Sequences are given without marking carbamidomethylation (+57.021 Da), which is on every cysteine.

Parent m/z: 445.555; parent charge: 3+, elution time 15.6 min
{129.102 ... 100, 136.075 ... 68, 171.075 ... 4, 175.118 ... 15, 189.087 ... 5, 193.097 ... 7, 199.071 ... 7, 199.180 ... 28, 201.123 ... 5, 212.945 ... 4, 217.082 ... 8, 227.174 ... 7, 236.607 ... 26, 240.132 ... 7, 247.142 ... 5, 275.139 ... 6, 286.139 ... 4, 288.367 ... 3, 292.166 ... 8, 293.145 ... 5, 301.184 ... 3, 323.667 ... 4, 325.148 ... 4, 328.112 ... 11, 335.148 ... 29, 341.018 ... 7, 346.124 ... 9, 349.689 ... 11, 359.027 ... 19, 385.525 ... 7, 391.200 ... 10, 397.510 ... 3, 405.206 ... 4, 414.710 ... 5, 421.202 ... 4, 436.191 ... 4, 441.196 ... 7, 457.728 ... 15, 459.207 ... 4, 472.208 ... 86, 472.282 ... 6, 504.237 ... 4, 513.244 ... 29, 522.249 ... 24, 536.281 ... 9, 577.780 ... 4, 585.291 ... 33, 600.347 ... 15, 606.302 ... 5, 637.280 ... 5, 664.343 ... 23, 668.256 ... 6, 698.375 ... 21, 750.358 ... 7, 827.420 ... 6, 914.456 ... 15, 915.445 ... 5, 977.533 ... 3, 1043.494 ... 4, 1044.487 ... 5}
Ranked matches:
* YKESELIHCR | confident
PTMs: only the fixed ones | Molecular formula: C57H91N17O18S | Explained intensity: 64% | Bond coverage: 9 of 9 | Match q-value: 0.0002 | From protein: Chlorophyll a-b binding protein 6, chloroplastic (LHCA1, Q01667) | Location: 83-92 | Species: Arabidopsis thaliana | Measured neutral mass: 1333.643 Da
Interpreted peaks:
{129.102 ... 100 (n/a), 136.075 ... 68 (imm(Y)), 171.075 ... 4 (n/a), 175.118 ... 15 (y1), 189.087 ... 5 (int(ES-CO)), 193.097 ... 7 (n/a), 199.071 ... 7 (int(ES-H2O)), 199.180 ... 28 (int(LI-CO)), 201.123 ... 5 (n/a), 212.945 ... 4 (n/a), 217.082 ... 8 (int(ES)), 227.174 ... 7 (int(LI)), 236.607 ... 26 (y3 2+), 240.132 ... 7 (n/a), 247.142 ... 5 (n/a), 275.139 ... 6 (b2-NH3), 286.139 ... 4 (n/a), 288.367 ... 3 (n/a), 292.166 ... 8 (b2), 293.145 ... 5 (y4 2+), 301.184 ... 3 (n/a), 323.667 ... 4 (n/a), 325.148 ... 4 (n/a), 328.112 ... 11 (int(ESE-H2O)), 335.148 ... 29 (y2), 341.018 ... 7 (n/a), 346.124 ... 9 (int(ESE)), 349.689 ... 11 (y5 2+), 359.027 ... 19 (n/a), 385.525 ... 7 (n/a), 391.200 ... 10 (y9 3+), 397.510 ... 3 (n/a), 405.206 ... 4 (y6-H2O 2+), 414.710 ... 5 (n/a), 421.202 ... 4 (b3), 436.191 ... 4 (n/a), 441.196 ... 7 (n/a), 457.728 ... 15 (y7 2+), 459.207 ... 4 (int(ESEL)), 472.208 ... 86 (y3), 472.282 ... 6 (n/a), 504.237 ... 4 (n/a), 513.244 ... 29 (y8-H2O 2+), 522.249 ... 24 (y8 2+), 536.281 ... 9 (n/a), 577.780 ... 4 (y9-NH3 2+), 585.291 ... 33 (y4), 600.347 ... 15 (n/a), 606.302 ... 5 (n/a), 637.280 ... 5 (b5), 664.343 ... 23 (n/a), 668.256 ... 6 (n/a), 698.375 ... 21 (y5), 750.358 ... 7 (b6), 827.420 ... 6 (y6), 914.456 ... 15 (y7), 915.445 ... 5 (n/a), 977.533 ... 3 (n/a), 1043.494 ... 4 (y8), 1044.487 ... 5 (n/a)}

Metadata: Organism(s): Arabidopsis thaliana. Sample conditions: strain: Col-0; genotype: wild type; material: thylakoid stroma lamellae fraction. The protein sample was treated with trypsin for digestion. Precursors were fragmented using HCD; instrument: Q Exactive.